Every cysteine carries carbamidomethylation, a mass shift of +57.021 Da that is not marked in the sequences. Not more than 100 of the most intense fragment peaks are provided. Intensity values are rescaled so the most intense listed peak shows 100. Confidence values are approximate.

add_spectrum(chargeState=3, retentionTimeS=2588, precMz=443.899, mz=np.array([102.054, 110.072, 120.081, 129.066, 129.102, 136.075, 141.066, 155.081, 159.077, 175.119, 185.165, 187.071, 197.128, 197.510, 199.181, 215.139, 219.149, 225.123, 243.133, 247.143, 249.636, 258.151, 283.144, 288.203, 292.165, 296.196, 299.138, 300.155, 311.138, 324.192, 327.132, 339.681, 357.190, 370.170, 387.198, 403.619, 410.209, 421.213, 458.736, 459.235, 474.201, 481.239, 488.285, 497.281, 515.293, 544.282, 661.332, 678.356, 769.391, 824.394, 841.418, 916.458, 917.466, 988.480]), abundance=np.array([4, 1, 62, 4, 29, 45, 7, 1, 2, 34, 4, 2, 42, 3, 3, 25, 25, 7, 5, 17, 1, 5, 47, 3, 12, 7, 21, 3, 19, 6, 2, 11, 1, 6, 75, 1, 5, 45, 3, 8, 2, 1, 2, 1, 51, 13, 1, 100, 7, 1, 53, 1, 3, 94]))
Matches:
- ELVFYYKPDR: 99%
Protein: Beta-lactamase-like protein (SMACR_01340, A0A8S8ZW49); Position in protein: 261-270; Neutral mass: 1328.675 Da
Fragment matches: {"y1+": 175.119, "y3+": 387.198, "y4+": 515.293, "y4++": 258.151, "y5+": 678.356, "y5++": 339.681, "y6+": 841.418, "y6++": 421.213, "y7+": 988.480, "y8++": 544.282, "b2+": 243.133, "y3-NH3+": 370.170, "y4-H2O+": 497.281, "y4-NH3++": 249.636, "y5-NH3+": 661.332, "y6-NH3+": 824.394, "b2-H2O+": 225.123, "b3-H2O+": 324.192, "a1+": 102.054, "a2+": 215.139, "int VF-CO": 219.149, "int VF": 247.143, "int FY-CO": 283.144, "int YK": 292.165, "int YY-CO": 299.138, "int FY": 311.138, "int YY": 327.132, "int VFY": 410.209, "int FYY": 474.201, "imm(F)": 120.081, "imm(Y)": 136.075}
Another precursor seems to contribute: ADLIFGSHAELR [z=3] - b2+ 187.071, y2+ 288.203, b3+ 300.155, y4+ 488.285, y7+ 769.391, y8+ 916.458

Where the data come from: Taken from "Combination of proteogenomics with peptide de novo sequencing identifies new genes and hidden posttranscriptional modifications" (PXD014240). The sample is from Sordaria macrospora. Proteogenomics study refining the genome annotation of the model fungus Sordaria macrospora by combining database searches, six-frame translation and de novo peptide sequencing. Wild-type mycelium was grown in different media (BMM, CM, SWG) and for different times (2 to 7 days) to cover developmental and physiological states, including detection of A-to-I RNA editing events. Recorded for this sample: strain: R19027 (wild type); genotype: wild type; genome: PRJNA391581; material: mycelium; time: 7 days; medium: BMM liquid medium; method: trypsin digestion, pH 8. The digesting enzyme was trypsin.